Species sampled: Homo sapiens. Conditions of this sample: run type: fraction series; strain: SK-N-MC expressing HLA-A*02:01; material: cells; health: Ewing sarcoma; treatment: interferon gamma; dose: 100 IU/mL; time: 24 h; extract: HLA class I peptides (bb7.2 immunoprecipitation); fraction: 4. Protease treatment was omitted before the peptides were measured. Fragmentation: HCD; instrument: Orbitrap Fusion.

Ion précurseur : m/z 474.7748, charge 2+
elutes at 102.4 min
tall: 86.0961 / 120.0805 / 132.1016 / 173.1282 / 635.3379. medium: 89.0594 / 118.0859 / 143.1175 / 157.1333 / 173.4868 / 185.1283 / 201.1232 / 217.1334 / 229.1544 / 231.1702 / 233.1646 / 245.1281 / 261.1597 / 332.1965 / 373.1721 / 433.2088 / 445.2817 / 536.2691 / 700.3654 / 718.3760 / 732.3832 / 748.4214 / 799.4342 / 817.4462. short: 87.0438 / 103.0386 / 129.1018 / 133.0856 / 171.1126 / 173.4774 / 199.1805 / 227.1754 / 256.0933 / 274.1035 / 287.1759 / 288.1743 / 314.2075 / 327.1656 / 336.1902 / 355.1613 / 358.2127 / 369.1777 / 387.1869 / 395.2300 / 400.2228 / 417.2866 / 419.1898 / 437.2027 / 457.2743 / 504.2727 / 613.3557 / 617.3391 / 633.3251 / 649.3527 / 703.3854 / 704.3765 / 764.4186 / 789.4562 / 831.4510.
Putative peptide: ALFIGDTVL
Reliability: firm
Mods: none | Monoisotopic mass: 947.5328 Da | Error: +2.4 ppm | Share of listed intensity explained: 69% | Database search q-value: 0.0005 | Protein match: FACT complex subunit SPT16 (SUPT16H, Q9Y5B9) | Location: 400-408 | Precursor neutral mass: 947.535 Da
Ions assigned: 132.1016 [y1 +L], 231.1702 [y2 +V], 764.4186 [y7], 185.1283 [b2 +AL], 332.1965 [b3 +F], 445.2817 [b4 +I], 718.3760 [b7 +GDT], 817.4462 [b8 +V], 314.2075 [y3-H2O], 700.3654 [b7-H2O], 799.4342 [b8-H2O], 157.1333 [a2], 417.2866 [a4], 143.1175 [int. IG-CO], 171.1126 [int. IG], 173.1282 [int. TV-CO], 201.1232 [int. TV], 233.1646 [int. LF-CO], 256.0933 [int. GDT-H2O], 261.1597 [int. LF], 274.1035 [int. GDT], 373.1721 [int. GDTV], 387.1869 [int. IGDT], 433.2088 [int. FIGD], 86.0961 [imm(L/I)], 120.0805 [imm(F)]